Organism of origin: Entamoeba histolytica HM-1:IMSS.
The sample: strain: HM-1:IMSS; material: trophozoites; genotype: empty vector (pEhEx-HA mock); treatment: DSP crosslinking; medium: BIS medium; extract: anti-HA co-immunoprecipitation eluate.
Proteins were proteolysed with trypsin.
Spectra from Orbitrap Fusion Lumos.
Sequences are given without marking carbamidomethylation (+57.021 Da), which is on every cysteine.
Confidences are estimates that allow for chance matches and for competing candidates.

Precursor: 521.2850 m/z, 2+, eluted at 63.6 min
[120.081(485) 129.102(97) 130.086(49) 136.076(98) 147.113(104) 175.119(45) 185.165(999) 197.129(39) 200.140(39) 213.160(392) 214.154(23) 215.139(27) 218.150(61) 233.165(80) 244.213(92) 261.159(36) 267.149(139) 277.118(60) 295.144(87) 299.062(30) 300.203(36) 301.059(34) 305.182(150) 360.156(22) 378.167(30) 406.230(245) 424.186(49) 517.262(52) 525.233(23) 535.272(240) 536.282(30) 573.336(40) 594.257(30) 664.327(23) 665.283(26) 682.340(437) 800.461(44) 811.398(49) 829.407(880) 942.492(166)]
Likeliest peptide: VLFFETSAK, 0.99
Modified residues: none | Elemental formula: C50H76N10O14 | Calculated monoisotopic mass: 1040.5542 Da | Precursor error: +1.2 ppm | Explained intensity: 89% | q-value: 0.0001 | Precursor neutral mass: 1040.555 Da
Peaks accounted for:
[120.081(485)[immonium F] 129.102(97)[y1-H2O] 130.086(49)[y1-NH3] 136.076(98)[?] 147.113(104)[y1] 175.119(45)[?] 185.165(999)[a2] 197.129(39)[?] 200.140(39)[y2-H2O] 213.160(392)[b2] 214.154(23)[?] 215.139(27)[?] 218.150(61)[y2] 233.165(80)[int LF-CO] 244.213(92)[?] 261.159(36)[int LF] 267.149(139)[int FF-CO] 277.118(60)[int FE] 295.144(87)[int FF] 299.062(30)[?] 300.203(36)[?] 301.059(34)[?] 305.182(150)[y3] 360.156(22)[int FET-H2O] 378.167(30)[int FET] 406.230(245)[y4] 424.186(49)[int FFE] 517.262(52)[y5-H2O] 525.233(23)[int FFET] 535.272(240)[y5] 536.282(30)[?] 573.336(40)[?] 594.257(30)[?] 664.327(23)[y6-H2O] 665.283(26)[?] 682.340(437)[y6] 800.461(44)[?] 811.398(49)[y7-H2O] 829.407(880)[y7] 942.492(166)[y8]]